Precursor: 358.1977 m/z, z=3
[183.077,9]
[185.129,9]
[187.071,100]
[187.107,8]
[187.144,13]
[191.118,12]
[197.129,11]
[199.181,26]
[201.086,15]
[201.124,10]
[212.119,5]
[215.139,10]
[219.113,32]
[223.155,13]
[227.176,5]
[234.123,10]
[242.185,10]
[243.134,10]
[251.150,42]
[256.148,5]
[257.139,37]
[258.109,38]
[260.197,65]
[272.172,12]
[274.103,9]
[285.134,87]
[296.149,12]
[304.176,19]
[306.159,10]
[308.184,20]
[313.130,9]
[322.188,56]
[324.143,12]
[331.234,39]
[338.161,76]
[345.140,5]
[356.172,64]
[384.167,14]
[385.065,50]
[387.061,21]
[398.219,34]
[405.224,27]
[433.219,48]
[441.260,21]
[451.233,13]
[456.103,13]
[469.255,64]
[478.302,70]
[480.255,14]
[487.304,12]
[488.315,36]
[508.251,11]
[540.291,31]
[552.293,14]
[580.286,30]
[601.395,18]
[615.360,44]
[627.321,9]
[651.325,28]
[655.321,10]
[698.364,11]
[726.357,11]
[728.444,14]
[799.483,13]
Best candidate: SGEALHFALK
Reliability: 99%
Elemental formula: C49H77N13O14; Calculated monoisotopic mass: 1071.5713 Da; Error: -0.0 ppm; Matched intensity: 18%; Bonds covered: 6 of 9; Source protein: Paraflagellar rod component (LMXM_36_4230, E9ATK7); Protein positions: 986-995; Observed mass: 1071.571 Da
Fragment annotation: y2-H2O at 242.185, y2 at 260.197, b3 at 274.103, y5^2+ at 308.184, y3 at 331.234, b4 at 345.140, y4 at 478.302, y5 at 615.360, y6 at 728.444, y7 at 799.483

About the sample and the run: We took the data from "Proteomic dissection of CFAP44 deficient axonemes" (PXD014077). Organism: Leishmania mexicana MHOM/GT/2001/U1103. Cleavage enzyme: trypsin. The spectra come from Q Exactive, and fragmentation was by HCD.